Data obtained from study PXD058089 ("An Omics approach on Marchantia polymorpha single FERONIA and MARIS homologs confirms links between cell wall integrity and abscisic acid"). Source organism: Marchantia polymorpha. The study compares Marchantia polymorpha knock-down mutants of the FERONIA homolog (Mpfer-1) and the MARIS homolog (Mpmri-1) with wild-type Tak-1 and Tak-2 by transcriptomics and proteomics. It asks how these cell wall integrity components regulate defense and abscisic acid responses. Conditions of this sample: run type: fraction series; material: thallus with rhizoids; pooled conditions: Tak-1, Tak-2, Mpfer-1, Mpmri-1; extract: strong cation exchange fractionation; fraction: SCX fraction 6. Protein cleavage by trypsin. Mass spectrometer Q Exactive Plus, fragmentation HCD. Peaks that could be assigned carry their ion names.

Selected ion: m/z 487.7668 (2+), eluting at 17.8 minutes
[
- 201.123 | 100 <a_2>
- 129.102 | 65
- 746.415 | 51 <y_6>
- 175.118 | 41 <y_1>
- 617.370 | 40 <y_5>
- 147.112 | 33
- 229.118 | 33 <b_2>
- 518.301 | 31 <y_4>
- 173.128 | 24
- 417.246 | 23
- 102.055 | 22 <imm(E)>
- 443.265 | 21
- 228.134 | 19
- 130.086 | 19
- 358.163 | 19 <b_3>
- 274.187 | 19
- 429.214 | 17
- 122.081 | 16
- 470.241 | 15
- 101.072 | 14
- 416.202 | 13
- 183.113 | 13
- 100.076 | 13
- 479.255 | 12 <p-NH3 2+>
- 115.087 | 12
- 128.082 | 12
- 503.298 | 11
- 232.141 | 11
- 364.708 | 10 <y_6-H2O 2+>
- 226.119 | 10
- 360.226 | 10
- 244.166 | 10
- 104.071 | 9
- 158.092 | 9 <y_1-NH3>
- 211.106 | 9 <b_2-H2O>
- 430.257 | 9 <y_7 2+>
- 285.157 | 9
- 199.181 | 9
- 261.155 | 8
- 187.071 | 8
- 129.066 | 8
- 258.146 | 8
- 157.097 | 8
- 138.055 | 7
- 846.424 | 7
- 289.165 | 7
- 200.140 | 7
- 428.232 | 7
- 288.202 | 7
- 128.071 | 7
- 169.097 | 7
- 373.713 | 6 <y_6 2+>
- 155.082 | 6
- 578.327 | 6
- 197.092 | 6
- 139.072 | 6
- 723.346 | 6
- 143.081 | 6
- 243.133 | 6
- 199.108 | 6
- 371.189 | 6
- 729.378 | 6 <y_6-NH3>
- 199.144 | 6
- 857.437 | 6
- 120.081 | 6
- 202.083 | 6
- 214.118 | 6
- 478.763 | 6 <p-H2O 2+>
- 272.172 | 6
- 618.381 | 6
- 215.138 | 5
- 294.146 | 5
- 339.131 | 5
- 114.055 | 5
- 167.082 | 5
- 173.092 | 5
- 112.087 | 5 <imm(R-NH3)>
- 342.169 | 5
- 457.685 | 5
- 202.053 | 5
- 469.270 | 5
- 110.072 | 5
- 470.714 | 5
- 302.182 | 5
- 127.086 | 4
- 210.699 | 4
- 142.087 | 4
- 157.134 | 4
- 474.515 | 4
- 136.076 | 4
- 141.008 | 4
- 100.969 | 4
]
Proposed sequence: DLEVTNKR - 90%
Chemical formula: C40H71N13O15 | Monoisotopic mass: 973.5193 Da | Mass error: -0.2 ppm | Matched intensity: 36% | Cleavages seen: 5 of 7 | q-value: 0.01 | Protein match: Serine aminopeptidase S33 domain-containing protein (Mp_6g09710, A0AAF6BQB5) | Residues: 41-48 | Protein's organism: Marchantia polymorpha | Observed mass: 973.519 Da